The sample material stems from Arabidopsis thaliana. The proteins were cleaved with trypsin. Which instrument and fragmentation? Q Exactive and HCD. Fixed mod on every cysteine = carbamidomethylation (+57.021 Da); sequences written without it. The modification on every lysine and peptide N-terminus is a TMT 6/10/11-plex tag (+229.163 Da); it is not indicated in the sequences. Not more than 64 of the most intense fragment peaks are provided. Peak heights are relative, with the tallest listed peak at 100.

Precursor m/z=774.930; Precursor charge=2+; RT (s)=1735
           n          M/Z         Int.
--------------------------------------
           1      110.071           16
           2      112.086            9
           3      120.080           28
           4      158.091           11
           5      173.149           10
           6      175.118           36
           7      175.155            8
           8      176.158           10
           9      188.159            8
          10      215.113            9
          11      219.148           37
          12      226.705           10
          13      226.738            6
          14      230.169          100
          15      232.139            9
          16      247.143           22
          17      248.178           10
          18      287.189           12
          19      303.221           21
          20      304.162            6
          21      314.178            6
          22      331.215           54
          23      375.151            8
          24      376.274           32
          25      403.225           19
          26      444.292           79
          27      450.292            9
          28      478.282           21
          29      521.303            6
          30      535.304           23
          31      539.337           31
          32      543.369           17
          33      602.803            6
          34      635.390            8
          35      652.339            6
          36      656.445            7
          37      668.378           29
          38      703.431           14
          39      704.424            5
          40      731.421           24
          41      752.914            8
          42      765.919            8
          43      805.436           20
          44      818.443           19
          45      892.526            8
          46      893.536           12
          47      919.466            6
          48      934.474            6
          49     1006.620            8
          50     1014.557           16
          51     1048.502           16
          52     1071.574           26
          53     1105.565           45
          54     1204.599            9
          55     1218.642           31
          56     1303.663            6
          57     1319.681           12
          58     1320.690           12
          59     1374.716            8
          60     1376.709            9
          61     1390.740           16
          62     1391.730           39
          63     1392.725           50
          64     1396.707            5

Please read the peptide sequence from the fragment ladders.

The precursor ion (m/z 774.930, charge 2+) has a neutral mass of 1547.845 Da.

The y ladder begins at 19.018 (water plus a proton) and is read from the C-terminus:
y1 175.118: +156.100 = R
y2 232.139: +57.021 = G
y4 444.292: +212.153 = perhaps L/I + V (order unknown)
y? 1014.557: +570.265 = residues not identified by this step
y? 1071.574: +57.017 = G
Intact peptide (MH+) less the final y ion: 477.28 = perhaps F + T, after taking off the terminal +229.16 (order unknown)

b series | from N-terminus | start H+ (1.007):
b1 331.215: +330.208 = T with the terminal +229.16
b2 478.282: +147.067 = F
b3 535.304: +57.022 = G
b5 731.421: +196.117 = perhaps P + V (order unknown)
b6 818.443: +87.022 = S
b? 1105.565: +287.122 = perhaps M + R, or T + W (order unknown)
b? 1218.642: +113.077 = L/I
b? 1374.716: +156.074 = perhaps G + V (order unknown)
From the last b ion to the whole peptide (MH+ - H2O): 156.13 = R

b 1218.642 plus y 232.139 differs from the neutral mass plus two protons by 99.08 = V

Together the steps give TFG<gap 196.117>S<gap 287.122>LVGR, with each open stretch written as its mass. Each L may be isoleucine.

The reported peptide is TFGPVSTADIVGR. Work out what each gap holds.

196.117 Da is PV, whose residues add up to 196.121.
287.122 Da is TAD, whose residues add up to 287.112.
Calculated mass 1547.851 Da; observed 1547.845 Da.

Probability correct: 99%
Peak annotations: 175.118: y1 +R, 232.139: y2 +G, 444.292: y4 +IV, 1014.557: y10, 1071.574: y11 +G, 331.215: b1 +T, 478.282: b2 +F, 535.304: b3 +G, 731.421: b5 +PV, 818.443: b6 +S, 1105.565: b9 +TAD, 1218.642: b10 +I, 1374.716: b12 +VG, 158.091: y1-NH3, 215.113: y2-NH3, 314.178: y3-NH3, 303.221: a1, 450.292: a2, 703.431: a5, 765.919: prec-H2O++, 375.151: STAD internal, 112.086: immonium R-NH3, 120.080: immonium F, 230.169: cleaved tag, 704.424: a5 M+1